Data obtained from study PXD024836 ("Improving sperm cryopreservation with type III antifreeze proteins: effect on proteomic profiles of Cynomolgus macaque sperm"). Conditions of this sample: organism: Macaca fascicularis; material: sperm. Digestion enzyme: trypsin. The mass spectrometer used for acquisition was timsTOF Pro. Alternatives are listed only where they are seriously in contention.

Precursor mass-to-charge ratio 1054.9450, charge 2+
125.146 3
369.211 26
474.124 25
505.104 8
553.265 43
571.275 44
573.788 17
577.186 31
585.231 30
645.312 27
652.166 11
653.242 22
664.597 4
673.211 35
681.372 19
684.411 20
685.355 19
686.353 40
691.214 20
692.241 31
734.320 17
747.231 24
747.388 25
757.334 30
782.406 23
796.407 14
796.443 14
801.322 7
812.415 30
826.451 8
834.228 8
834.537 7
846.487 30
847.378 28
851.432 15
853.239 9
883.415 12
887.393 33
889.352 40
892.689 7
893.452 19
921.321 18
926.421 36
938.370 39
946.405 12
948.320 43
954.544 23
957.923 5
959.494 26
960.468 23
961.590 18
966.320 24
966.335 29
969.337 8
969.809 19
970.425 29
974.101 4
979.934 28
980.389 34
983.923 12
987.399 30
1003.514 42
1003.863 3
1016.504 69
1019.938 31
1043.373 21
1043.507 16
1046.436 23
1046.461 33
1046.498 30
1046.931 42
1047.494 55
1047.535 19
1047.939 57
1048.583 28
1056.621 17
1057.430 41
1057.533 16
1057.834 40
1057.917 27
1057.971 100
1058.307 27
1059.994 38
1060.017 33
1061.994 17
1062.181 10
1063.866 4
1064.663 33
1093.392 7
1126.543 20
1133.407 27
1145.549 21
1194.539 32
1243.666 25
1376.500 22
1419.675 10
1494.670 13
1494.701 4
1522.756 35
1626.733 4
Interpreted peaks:
571.275	y6
812.415	y8
959.494	y9
1016.504	y10
577.186	b5
1093.392	b9
553.265	y6-18
1126.543	y11-18
946.405	y17-17^2+
834.228	b7-18
980.389	b17-17^2+
1046.436	parent-17^2+
1046.931	parent-17^2+ iso1
Rank 1: EAESC[Carbamidomethyl]DC[Carbamidomethyl]LQGFQLTHSLGG (70%)